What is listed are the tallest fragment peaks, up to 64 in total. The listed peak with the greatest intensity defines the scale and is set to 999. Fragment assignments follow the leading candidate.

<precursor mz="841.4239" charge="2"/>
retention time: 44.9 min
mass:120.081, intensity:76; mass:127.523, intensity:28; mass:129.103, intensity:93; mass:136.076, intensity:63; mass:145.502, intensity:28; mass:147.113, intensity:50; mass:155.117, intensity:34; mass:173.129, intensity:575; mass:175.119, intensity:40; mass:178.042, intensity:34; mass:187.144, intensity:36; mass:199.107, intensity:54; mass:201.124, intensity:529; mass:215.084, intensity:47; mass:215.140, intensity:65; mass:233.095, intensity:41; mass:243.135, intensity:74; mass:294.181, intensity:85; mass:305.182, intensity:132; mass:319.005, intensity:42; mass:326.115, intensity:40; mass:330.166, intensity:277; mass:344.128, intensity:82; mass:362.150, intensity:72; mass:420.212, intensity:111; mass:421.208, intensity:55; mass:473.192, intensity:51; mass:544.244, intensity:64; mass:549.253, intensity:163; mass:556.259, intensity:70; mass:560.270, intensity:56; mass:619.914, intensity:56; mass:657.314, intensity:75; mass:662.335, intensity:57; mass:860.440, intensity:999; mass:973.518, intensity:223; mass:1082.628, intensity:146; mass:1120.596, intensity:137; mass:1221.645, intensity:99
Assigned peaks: 860.44 = y8; 173.13 = a2; 201.12 = b2; 330.17 = b3; 973.52 = y9; 549.25 = y5; 1120.60 = y10; 305.18 = y3; 420.21 = y4; 1221.65 = y11; 129.10 = y1-18; 120.08 = immonium F; 657.31 = PTIEDT internal; 243.14 = LE internal; 556.26 = PTIED internal; 215.14 = TI internal; 544.24 = b5-18; 662.34 = y6; 199.11 = PT internal; 147.11 = y1; 215.08 = MT-18 internal; 233.10 = MT internal; 187.14 = TI-28 internal
Proposed peptide: SLEMTFIPTIEDTGK
Certainty: high
Modified residues: none | Molecular formula: C74H120N16O26S | Precursor error: +3.1 ppm | Share of listed intensity explained: 82% | Order taken from the database: S1-L2, P8-T9, T13-G14

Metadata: The biological material was derived from Homo sapiens. Conditions of this sample: material: primary hepatic stellate cells; treatment: vehicle (PBS); time: 1 h; extract: anti-His tag co-immunoprecipitation. Protease used: trypsin. Which instrument and fragmentation? Orbitrap Fusion and HCD.